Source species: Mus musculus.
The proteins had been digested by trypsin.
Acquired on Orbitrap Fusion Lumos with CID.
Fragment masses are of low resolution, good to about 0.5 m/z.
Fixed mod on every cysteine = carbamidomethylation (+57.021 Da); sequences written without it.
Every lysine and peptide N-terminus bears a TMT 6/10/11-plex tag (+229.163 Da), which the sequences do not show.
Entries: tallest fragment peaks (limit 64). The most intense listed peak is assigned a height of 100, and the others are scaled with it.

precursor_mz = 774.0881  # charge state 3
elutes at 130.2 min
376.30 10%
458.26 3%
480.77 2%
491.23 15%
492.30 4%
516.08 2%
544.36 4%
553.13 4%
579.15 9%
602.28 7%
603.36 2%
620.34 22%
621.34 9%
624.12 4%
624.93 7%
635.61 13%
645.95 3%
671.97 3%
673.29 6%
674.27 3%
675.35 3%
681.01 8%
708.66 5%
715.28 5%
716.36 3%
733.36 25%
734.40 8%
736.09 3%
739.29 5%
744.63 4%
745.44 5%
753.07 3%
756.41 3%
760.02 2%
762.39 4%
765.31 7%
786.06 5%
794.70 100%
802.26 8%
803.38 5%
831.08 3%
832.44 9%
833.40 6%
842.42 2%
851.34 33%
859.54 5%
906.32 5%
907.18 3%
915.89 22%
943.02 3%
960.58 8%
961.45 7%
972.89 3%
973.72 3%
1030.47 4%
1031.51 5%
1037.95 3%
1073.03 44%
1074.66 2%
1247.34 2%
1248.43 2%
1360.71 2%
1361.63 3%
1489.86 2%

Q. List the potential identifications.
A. ASTLAELDGCLQVLEDK (99%)

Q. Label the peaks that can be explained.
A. 376.30: y1 +K | 491.23: y2 +D | 620.34: y3 +E | 733.36: y4 +L | 832.44: y5 +V | 960.58: y6 +Q | 645.95: y9²⁺ +GCL | 760.02: y11²⁺ +LD | 673.29: b5 | 802.26: b6 +E | 1030.47: b8 +LD | 544.36: b9²⁺ +G | 1360.71: b11 +CL | 681.01: b11²⁺ | 794.70: b13²⁺ +QV | 851.34: b14²⁺ +L | 915.89: b15²⁺ +E | 972.89: b16²⁺ +D | 715.28: y4-H2O | 492.30: y2 M+1 | 621.34: y3 M+1 | 674.27: b5 M+1 | 734.40: y4 M+1 | 803.38: b6 M+1

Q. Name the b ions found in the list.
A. b5, b6, b8, b9, b11, b13, b14, b15 and b16.

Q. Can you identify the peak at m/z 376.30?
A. m/z 376.30 is assigned as y1, that is, the last residue (K), charge 1+.

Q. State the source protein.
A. Glutathione S-transferase theta-3 (Gstt3, Q99L20), residues 134 to 150; the same sequence is also encoded elsewhere (other genes: 1).

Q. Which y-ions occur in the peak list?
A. y1, y2, y3, y4, y5, y6, y9 and y11.